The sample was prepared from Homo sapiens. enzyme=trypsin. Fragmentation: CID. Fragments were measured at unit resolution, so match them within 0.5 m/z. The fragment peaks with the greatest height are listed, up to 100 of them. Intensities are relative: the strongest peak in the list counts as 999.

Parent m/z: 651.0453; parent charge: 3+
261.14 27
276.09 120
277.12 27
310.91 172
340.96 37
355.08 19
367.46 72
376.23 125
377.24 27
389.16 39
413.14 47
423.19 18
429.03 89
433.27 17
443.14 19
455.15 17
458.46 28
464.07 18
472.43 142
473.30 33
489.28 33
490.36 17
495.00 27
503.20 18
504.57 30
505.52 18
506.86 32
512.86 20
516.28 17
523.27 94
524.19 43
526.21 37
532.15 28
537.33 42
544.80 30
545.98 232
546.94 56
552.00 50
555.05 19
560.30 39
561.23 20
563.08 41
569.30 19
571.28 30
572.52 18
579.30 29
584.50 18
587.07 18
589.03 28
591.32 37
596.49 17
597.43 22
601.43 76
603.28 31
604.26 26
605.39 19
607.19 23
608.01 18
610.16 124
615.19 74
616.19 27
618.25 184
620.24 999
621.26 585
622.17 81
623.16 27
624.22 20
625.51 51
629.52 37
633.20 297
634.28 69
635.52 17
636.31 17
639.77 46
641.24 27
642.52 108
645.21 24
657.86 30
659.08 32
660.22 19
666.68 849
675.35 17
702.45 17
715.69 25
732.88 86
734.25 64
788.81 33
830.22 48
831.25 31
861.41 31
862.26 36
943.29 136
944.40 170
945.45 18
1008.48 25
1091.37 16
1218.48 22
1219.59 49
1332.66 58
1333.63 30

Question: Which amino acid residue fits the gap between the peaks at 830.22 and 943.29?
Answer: The residue mass of leucine or isoleucine (L/I) is 113.08, which matches the gap of 113.07.

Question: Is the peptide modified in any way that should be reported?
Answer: Affirmative: a TMT 6/10/11-plex tag on the N-terminus and a TMT 6/10/11-plex tag on K13.

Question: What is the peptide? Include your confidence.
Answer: (+229.16)-SVGWGNIFQLPFK(+229.16) (firm, 99%)

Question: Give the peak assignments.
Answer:
310.91	y3²⁺
376.23	y1
377.24	y1 M+1
472.43	b7²⁺
523.27	y2
524.19	y2 M+1
545.98	b8²⁺
603.28	y3-NH3
610.16	b9²⁺ or y8-NH3²⁺
618.25	y8²⁺
620.24	y3
641.24	b4-H2O
666.68	b10²⁺
830.22	b6
831.25	b6 M+1
861.41	y5
943.29	b7
1008.48	y6
1218.48	b9

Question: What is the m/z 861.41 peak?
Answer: m/z 861.41 is identified as y5, representing the last 5 residues (QLPFK), charge 1+.

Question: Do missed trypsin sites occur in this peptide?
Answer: Zero.

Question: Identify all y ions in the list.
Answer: y1, y2, y3, y5, y6 and y8.

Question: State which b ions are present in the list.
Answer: b6, b7, b8, b9 and b10.